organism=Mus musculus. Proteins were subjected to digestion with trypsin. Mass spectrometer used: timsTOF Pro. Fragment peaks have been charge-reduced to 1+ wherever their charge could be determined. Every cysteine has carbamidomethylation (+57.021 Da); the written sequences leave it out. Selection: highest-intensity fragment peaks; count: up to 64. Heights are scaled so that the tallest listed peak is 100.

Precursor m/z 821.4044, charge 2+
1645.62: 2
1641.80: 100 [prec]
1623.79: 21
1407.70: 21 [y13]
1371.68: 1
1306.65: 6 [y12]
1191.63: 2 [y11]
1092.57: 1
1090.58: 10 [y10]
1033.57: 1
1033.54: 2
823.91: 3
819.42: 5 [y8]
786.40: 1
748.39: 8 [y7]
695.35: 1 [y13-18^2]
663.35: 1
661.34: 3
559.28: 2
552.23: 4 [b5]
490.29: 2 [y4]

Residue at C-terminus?
Lysine [K].

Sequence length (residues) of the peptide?
Its length is 15 residues.

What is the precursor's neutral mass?
That works out to 1640.794 Da: (m/z − 1.00728) × 2.

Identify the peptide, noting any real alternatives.
AYTDTGK[hydroxyisobutyryl]ASGNLETK
ID confidence: high

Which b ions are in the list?
b5.

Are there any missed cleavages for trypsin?
No site was missed.

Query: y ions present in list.
y4, y7, y8, y10, y11, y12 and y13.

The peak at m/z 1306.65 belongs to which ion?
The peak at m/z 1306.65 comes from y12, that is, the last 12 residues (DTGKASGNLETK), charge 1+.